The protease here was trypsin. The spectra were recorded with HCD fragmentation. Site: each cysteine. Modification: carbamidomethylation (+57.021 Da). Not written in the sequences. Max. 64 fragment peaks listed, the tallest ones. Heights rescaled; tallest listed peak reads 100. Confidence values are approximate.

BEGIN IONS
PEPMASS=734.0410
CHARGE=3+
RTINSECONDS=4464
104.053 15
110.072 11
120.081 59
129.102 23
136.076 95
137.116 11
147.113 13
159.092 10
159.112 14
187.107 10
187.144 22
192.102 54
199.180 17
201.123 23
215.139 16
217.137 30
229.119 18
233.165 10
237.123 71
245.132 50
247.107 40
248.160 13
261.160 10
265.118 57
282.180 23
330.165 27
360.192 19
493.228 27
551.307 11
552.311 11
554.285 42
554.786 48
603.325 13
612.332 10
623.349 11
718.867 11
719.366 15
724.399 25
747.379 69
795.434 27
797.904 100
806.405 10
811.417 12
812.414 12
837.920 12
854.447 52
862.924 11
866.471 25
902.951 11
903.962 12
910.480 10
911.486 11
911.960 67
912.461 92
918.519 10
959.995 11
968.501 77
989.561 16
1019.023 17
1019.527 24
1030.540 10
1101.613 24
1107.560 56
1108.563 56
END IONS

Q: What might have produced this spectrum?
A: YTLDLTGGMFPLRGQTSNTK
Conf.: very high, 99%

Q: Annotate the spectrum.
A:
m/z 147.113: y1
m/z 248.160: y2
m/z 551.307: y10++
m/z 718.867: y13++
m/z 747.379: y14++
m/z 797.904: y15++
m/z 854.447: y16++
m/z 911.960: y17++
m/z 968.501: y18++
m/z 1019.023: y19++
m/z 265.118: b2
m/z 493.228: b4
m/z 129.102: y1-H2O
m/z 902.951: y17-H2O++
m/z 959.995: y18-NH3++
m/z 247.107: b2-H2O
m/z 360.192: b3-H2O
m/z 237.123: a2
m/z 187.144: TL-CO internal
m/z 201.123: LD-CO internal
m/z 215.139: TL internal
m/z 229.119: LD internal
m/z 330.165: TLD internal
m/z 104.053: imm M
m/z 120.081: imm F
m/z 136.076: imm Y
m/z 719.366: y13++ isotope
m/z 912.461: y17++ isotope
m/z 1019.527: y19++ isotope

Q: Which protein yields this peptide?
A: Protein ELYS (AHCTF1, Q8WYP5), residues 331 to 350.